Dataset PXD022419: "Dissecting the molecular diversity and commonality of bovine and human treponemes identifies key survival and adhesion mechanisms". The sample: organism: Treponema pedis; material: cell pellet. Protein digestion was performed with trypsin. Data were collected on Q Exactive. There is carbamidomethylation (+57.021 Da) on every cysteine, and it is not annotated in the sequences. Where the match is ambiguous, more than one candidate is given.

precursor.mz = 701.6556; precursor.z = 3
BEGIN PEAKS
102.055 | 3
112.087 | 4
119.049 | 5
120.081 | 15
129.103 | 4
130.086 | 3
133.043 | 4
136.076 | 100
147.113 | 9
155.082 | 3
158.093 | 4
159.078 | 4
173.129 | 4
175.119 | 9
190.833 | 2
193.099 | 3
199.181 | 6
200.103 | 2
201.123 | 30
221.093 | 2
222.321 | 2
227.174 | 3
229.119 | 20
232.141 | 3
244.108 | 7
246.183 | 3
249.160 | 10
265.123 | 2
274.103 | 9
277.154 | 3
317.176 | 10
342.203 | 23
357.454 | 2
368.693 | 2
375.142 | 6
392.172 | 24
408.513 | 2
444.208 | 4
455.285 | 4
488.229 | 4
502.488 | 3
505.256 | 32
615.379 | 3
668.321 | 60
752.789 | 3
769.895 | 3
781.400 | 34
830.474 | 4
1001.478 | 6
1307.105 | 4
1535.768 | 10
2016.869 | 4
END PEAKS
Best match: TGDLGWLDDEGYLYLCGR
Match confidence: confident, 99%
Next best: none found
Modified residues: only the fixed ones
Theoretical neutral mass: 2101.9415 Da
Explained intensity: 64%
Neutral mass: 2101.945 Da
Residues whose order the peaks leave open: T1-G2, L4-G5, W6-E10, G11-Y12
Interpreted peaks:
imm. E: 102.055
imm. R-NH3: 112.087
imm. C(cam): 133.043
imm. Y: 136.076
y1-NH3: 158.093
b2: 159.078
y1: 175.119
GY-CO internal: 193.099
GY internal: 221.093
y2: 232.141
GW internal: 244.108
YL-CO internal: 249.160
b3: 274.103
YL internal: 277.154
y3-NH3: 375.142
y3: 392.172
b5: 444.208
y4-NH3: 488.229
y4: 505.256
y5: 668.321
y6: 781.400
y8: 1001.478
Probable second peptide in the scan: DIIIIPGYGM[+15.9949]ALSQAQGLVK [z=3] - y1 147.113, b2 229.119, y2 246.183, b3 342.203, b4 455.285, y6 615.379, y8 830.474